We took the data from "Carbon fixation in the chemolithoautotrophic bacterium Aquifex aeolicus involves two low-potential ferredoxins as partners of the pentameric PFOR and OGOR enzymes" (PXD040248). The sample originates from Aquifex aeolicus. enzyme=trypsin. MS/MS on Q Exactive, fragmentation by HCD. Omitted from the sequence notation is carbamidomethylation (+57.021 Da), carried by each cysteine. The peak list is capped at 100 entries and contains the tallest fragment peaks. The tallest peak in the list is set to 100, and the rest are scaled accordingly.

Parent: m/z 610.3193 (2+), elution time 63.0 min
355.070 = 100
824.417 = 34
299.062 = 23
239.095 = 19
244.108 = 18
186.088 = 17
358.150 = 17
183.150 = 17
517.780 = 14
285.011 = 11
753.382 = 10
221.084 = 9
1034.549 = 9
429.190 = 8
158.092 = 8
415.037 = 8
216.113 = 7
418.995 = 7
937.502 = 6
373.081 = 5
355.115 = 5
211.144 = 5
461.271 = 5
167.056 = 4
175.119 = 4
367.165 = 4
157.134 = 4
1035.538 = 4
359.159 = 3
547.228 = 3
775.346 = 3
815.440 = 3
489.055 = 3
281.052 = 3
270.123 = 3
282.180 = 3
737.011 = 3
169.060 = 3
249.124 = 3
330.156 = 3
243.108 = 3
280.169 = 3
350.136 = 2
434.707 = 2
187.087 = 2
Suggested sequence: ANPIAYEGSGIK
Probability correct: 90%
Formula: C54H86N14O18; Error: -0.3 ppm; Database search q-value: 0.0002; Organism: Aquifex aeolicus; Precursor neutral mass: 1218.624 Da; Order taken from the database: A1-N2, Y6-E7, G8-K12
Peaks accounted for: 158.092 a2, 169.060 b2-NH3, 186.088 b2, 282.180 int. PIA, 350.136 int. YEG, 461.271 y5, 517.780 y10++, 753.382 y7, 824.417 y8, 937.502 y9, 1034.549 y10